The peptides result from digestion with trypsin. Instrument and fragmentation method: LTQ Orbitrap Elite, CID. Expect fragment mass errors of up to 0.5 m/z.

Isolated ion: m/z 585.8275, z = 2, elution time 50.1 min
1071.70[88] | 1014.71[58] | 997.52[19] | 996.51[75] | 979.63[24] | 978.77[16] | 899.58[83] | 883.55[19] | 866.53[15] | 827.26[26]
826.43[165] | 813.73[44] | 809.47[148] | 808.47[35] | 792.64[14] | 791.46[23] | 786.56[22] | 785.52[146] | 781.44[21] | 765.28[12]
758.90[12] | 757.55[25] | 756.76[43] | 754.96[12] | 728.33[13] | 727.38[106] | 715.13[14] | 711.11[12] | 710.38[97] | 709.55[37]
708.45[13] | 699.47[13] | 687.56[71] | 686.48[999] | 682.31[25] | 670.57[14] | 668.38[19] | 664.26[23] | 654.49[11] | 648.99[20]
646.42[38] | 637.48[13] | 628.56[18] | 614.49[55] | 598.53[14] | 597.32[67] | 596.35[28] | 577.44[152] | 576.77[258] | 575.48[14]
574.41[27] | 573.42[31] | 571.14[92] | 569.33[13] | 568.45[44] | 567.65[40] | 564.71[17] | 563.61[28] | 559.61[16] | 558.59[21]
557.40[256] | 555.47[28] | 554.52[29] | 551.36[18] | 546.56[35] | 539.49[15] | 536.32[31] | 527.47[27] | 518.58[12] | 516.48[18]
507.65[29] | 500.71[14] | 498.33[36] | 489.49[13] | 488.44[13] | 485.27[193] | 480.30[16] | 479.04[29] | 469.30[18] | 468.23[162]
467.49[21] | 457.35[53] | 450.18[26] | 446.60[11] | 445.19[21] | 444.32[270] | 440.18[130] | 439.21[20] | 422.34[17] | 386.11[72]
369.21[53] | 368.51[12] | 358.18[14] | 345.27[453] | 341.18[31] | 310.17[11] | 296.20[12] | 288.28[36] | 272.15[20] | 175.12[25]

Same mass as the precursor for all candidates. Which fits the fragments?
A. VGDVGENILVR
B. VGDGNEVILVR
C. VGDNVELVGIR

Answer: C
Ion matches (b and y): 12 for A, 11 for B and 21 for C.

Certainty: secure
Peak identities:
175.12,y1
272.15,b3
288.28,y2
345.27,y3
369.21,b4-NH3
386.11,b4
444.32,y4
445.19,y4+i
468.23,b5-NH3
469.30,b5-NH3+i
485.27,b5
536.32,y10^2
557.40,y5
558.59,y5+i
576.77,parent-H2O^2
596.35,b6-H2O
597.32,b6-NH3
686.48,y6
687.56,y6+i
710.38,b7-NH3
727.38,b7
728.33,b7+i
785.52,y7
786.56,y7+i
808.47,b8-H2O
809.47,b8-NH3
826.43,b8
827.26,b8+i
899.58,y8
979.63,b10-NH3
1014.71,y9
1071.70,y10